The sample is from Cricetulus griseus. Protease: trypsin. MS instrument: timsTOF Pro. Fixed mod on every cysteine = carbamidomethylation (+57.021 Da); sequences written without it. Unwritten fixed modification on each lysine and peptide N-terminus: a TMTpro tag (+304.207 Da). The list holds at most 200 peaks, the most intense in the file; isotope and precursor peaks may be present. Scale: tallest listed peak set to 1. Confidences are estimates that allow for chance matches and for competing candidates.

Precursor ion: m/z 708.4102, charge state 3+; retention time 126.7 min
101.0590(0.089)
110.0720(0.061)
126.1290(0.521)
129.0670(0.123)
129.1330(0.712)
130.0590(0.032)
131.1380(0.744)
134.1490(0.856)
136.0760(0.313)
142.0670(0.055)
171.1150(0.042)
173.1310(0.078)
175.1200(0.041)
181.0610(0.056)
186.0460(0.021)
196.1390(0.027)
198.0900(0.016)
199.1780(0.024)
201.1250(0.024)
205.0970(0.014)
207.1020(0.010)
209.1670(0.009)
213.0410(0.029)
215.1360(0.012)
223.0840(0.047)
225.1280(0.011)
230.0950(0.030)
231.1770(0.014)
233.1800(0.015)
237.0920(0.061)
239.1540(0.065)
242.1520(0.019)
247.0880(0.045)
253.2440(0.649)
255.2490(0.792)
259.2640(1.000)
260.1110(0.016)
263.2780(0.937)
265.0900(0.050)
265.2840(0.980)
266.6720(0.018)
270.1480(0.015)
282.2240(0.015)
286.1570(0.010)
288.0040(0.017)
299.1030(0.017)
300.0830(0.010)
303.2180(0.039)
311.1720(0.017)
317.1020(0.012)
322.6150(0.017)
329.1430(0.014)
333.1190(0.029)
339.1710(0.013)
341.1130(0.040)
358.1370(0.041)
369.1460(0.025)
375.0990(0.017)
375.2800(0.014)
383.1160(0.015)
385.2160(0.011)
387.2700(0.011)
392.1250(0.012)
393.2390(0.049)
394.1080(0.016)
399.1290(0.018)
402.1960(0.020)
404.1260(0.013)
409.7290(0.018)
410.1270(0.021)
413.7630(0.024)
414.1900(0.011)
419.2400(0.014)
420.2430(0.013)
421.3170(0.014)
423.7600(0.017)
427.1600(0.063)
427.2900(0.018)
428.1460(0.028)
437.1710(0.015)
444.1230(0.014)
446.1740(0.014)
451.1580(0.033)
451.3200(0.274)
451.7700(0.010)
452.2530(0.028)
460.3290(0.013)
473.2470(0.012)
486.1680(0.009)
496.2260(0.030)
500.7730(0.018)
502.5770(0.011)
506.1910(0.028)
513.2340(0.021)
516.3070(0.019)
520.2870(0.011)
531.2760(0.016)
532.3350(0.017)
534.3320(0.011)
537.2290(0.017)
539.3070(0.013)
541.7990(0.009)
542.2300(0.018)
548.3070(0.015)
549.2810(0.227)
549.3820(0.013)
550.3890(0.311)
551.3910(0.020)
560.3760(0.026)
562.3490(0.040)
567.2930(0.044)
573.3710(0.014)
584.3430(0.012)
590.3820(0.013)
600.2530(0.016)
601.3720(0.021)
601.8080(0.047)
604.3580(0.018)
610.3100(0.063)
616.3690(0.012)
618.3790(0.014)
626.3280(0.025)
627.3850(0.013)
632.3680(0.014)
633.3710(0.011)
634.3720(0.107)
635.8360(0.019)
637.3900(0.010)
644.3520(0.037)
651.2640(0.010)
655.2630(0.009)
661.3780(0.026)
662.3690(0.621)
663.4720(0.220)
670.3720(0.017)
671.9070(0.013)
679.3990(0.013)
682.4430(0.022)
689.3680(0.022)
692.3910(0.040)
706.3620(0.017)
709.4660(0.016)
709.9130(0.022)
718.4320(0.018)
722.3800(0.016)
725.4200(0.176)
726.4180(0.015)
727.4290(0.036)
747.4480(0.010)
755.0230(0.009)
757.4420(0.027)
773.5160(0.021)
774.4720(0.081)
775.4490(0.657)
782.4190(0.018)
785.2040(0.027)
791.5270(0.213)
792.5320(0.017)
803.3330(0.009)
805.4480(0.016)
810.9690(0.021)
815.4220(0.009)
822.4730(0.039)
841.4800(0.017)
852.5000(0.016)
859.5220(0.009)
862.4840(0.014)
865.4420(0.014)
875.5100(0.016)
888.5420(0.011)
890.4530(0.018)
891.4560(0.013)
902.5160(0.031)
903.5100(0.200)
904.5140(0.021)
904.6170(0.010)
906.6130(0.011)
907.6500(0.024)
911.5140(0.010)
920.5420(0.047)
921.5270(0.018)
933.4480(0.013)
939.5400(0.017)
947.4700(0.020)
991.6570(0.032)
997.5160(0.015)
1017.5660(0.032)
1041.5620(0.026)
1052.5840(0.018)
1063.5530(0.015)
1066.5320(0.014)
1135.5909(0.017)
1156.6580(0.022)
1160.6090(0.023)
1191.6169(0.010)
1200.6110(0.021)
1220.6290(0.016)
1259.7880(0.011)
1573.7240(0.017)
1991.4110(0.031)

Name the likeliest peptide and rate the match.
DELLQNDSIQIVK
Assignment confidence: very strong
Competing matches: none in contention

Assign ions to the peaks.
tag reporter at 126.1290; tag reporter at 129.1330; tag reporter at 131.1380; tag reporter at 134.1490; internal-QND at 358.1370; y1 at 451.3200; b2-H2O at 531.2760; b2 at 549.2810; y2 at 550.3890; y2+i at 551.3910; a3 at 634.3720; b3-H2O at 644.3520; b3 at 662.3690; y3 at 663.4720; b4-H2O at 757.4420; y4-H2O at 773.5160; b4 at 775.4490; y4 at 791.5270; y4+i at 792.5320; y12^2 at 852.5000; a5 at 875.5100; b5 at 903.5100; b5+i at 904.5140; y5 at 904.6170; y6 at 991.6570; b6 at 1017.5660

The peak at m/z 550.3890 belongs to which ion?
For m/z 550.3890, the assignment is y2: the last 2 residues (VK), charge 1+.